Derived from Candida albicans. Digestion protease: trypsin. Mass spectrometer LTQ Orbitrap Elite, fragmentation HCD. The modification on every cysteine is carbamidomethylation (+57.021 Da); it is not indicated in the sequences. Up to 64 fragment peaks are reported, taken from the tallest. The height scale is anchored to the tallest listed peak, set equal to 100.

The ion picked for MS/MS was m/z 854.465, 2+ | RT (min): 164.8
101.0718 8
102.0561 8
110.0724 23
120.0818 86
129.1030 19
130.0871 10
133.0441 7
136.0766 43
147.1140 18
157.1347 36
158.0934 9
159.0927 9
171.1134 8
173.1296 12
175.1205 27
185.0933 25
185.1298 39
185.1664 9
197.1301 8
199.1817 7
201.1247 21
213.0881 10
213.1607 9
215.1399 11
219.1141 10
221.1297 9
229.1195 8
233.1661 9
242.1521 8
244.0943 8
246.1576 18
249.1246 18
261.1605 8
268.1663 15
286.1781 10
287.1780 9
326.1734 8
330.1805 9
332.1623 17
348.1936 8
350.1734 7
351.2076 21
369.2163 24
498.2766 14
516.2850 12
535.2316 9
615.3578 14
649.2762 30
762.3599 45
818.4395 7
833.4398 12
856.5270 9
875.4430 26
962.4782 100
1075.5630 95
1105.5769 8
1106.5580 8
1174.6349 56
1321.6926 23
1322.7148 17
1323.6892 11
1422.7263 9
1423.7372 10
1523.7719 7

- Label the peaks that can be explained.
  175.1205 is y1+, 246.1576 is y2+, 535.2316 is y4+, 649.2762 is y5+, 762.3599 is y6+, 875.4430 is y7+, 962.4782 is y8+, 1075.5630 is y9+, 1174.6349 is y10+, 1321.6926 is y11+, 185.1298 is b2+, 286.1781 is b3+, 158.0934 is y1-NH3+, 268.1663 is b3-H2O+, 369.2163 is b4-H2O+, 516.2850 is b5-H2O+, 615.3578 is b6-H2O+, 157.1347 is a2+, 173.1296 is int(LS-CO), 185.1664 is int(VL-CO), 197.1301 is int(LT-H2O), 201.1247 is int(LS), 213.1607 is int(VL), 215.1399 is int(LT), 221.1297 is int(TF-CO), 249.1246 is int(TF), 330.1805 is int(TFV-H2O), 332.1623 is int(TTF-H2O), 348.1936 is int(TFV), 350.1734 is int(TTF), 102.0561 is imm. E, 120.0818 is imm. F, 133.0441 is imm. C(cam)

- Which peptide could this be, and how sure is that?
  ALTTFVLSLINCEAR [firm, 99%]

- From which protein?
  Ammonium permease (FRP3, A0A1D8PHP8), residues 98 to 112.

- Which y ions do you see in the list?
  y1, y2, y4, y5, y6, y7, y8, y9, y10 and y11.